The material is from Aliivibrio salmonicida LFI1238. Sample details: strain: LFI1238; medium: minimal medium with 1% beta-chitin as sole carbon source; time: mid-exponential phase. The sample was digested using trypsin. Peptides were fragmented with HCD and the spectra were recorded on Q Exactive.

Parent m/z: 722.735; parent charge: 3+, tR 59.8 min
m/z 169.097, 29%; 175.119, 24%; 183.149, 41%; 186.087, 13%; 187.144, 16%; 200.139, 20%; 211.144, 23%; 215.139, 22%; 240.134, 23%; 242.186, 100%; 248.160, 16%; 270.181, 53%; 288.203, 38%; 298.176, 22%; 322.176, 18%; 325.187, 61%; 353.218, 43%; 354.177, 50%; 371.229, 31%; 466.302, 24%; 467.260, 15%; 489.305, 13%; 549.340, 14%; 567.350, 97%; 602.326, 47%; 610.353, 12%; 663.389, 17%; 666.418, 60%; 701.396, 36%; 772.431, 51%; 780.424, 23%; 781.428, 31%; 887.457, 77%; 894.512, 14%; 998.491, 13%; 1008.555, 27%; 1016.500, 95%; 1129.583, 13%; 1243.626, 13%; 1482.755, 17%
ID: [Carbamidomethyl]-VLTITVPAANIEDAVNAELR (40%)
Measured neutral mass: 2165.183 Da
What each peak is:
y1 175.119
y2 288.203
y5 602.326
y6 701.396
y7 772.431
y8 887.457
y9 1016.500
y10 1129.583
y11 1243.626
y14 1482.755
b2 270.181
b3 371.229
y9-H2O 998.491
b3-H2O 353.218
b4-H2O 466.302
b5-H2O 567.350
b6-H2O 666.418
a2 242.186
internal PA 169.097
internal AN 186.087
internal LT-CO 187.144
internal LT 215.139
internal PAA 240.134
internal TVP 298.176
internal PAAN 354.177
internal PAANI 467.260